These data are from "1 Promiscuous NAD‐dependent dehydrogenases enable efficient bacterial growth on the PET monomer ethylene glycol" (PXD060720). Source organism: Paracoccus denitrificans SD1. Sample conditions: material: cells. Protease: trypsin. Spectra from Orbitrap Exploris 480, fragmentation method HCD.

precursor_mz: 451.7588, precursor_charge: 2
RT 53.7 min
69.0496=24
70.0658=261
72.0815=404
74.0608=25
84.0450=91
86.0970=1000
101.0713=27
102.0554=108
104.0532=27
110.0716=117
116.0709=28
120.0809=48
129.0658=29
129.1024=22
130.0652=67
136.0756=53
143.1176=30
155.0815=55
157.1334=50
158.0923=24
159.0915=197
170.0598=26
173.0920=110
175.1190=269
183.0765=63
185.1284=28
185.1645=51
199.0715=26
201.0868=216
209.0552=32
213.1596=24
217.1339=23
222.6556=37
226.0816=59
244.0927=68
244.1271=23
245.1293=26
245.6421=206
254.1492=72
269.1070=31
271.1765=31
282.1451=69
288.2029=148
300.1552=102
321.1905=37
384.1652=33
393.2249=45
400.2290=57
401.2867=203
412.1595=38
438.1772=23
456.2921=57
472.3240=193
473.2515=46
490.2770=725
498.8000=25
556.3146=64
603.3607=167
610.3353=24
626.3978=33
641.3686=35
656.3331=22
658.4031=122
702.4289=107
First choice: EAVLPFAR
Chance of being right: 0.99
Modifications: none | Backbone bonds with an ion: 5 of 7 | Protein's organism: Paracoccus denitrificans | Measured neutral mass: 901.503 Da | Residues whose order the peaks leave open: E1-A2, F6-A7
Marked peaks:
69.0496=24 (none)
70.0658=261 (immonium P)
72.0815=404 (immonium V)
74.0608=25 (none)
84.0450=91 (immonium E-H2O)
86.0970=1000 (immonium L/I)
101.0713=27 (none)
102.0554=108 (a1+)
104.0532=27 (none)
110.0716=117 (none)
116.0709=28 (none)
120.0809=48 (immonium F)
129.0658=29 (none)
129.1024=22 (none)
130.0652=67 (none)
136.0756=53 (none)
143.1176=30 (none)
155.0815=55 (none)
157.1334=50 (none)
158.0923=24 (y1-NH3+)
159.0915=197 (none)
170.0598=26 (none)
173.0920=110 (a2+)
175.1190=269 (y1+)
183.0765=63 (b2-H2O+)
185.1284=28 (none)
185.1645=51 (int VL-CO)
199.0715=26 (none)
201.0868=216 (b2+)
209.0552=32 (none)
213.1596=24 (int VL)
217.1339=23 (int PF-CO)
222.6556=37 (none)
226.0816=59 (none)
244.0927=68 (none)
244.1271=23 (none)
245.1293=26 (int PF)
245.6421=206 (y4++)
254.1492=72 (none)
269.1070=31 (none)
271.1765=31 (none)
282.1451=69 (b3-H2O+)
288.2029=148 (none)
300.1552=102 (b3+)
321.1905=37 (none)
384.1652=33 (none)
393.2249=45 (y3+)
400.2290=57 (none)
401.2867=203 (none)
412.1595=38 (none)
438.1772=23 (none)
456.2921=57 (none)
472.3240=193 (none)
473.2515=46 (y4-NH3+)
490.2770=725 (y4+)
498.8000=25 (none)
556.3146=64 (none)
603.3607=167 (y5+)
610.3353=24 (none)
626.3978=33 (none)
641.3686=35 (none)
656.3331=22 (none)
658.4031=122 (none)
702.4289=107 (y6+)